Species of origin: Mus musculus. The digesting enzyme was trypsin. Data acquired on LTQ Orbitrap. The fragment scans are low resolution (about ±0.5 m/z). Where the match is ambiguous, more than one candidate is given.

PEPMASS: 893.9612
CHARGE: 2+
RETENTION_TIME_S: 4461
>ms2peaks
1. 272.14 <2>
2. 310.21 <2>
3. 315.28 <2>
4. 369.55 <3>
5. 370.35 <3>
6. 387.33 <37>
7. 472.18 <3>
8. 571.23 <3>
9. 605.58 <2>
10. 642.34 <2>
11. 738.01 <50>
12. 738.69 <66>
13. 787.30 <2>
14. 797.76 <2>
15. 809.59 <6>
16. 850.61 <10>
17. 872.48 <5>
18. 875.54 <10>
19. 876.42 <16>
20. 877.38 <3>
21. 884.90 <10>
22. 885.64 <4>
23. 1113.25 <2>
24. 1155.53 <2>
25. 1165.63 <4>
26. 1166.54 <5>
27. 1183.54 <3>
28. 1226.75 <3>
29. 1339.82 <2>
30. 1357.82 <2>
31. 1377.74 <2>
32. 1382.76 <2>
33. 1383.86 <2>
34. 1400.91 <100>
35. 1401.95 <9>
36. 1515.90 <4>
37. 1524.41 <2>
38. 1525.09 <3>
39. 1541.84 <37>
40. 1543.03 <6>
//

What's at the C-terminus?
Residue: arginine (R).

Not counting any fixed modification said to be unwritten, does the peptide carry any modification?
Modifications to report: none.

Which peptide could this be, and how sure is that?
RDDPSGQMLLLLSDAR
Est. probability: 0.99
Alternatives: none close

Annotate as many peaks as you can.
1400.91 y(13), 1515.90 y(14) +D, 272.14 b(2) +RD, 387.33 b(3) +D, 571.23 b(5) +PS, 1226.75 b(11), 1339.82 b(12) +L, 1541.84 b(14) +SD, 1382.76 y(13)-H2O, 370.35 b(3)-NH3, 884.90 precursor-H2O²⁺, 1401.95 y(13)+i, 1543.03 b(14)+i